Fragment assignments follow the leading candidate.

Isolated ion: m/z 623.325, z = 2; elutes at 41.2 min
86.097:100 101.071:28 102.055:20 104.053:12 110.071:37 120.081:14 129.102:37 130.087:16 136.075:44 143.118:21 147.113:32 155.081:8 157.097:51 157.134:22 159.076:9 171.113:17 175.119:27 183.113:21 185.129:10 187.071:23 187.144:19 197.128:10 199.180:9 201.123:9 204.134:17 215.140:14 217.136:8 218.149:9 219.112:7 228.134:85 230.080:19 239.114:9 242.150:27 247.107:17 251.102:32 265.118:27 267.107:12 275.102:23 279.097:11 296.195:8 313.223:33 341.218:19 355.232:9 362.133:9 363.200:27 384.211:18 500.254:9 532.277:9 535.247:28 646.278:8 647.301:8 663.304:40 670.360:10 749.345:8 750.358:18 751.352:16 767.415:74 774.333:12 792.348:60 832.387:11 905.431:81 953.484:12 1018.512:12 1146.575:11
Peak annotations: {"86.097": "immonium L/I", "101.071": "immonium Q", "102.055": "immonium E", "129.102": "a2", "157.097": "b2", "157.134": "internal AI-28", "175.119": "y1", "185.129": "internal AI", "228.134": "b3", "242.150": "internal GAI", "313.223": "a4", "341.218": "b4", "355.232": "internal GAIL", "363.200": "y3", "535.247": "y5", "646.278": "y6-17", "663.304": "y6", "774.333": "y7-18", "792.348": "y7", "905.431": "y8", "1018.512": "y9", "1146.575": "y11"}
Putative IDs:
  VGAILEQGDTSR, firm
Modified residues: none | Molecular formula: C51H88N16O20 | Theoretical neutral mass: 1244.6361 Da | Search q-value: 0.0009 | Observed mass: 1244.635 Da | Cleavage: one end was not made by the enzyme | Order not shown by the fragments: G8-D9, T10-S11

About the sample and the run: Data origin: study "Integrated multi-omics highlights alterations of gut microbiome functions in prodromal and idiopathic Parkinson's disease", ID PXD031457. Recorded for this sample: organism: human gut metagenome; material: feces. Cleaved with trypsin. The measurements were made on Q Exactive HF.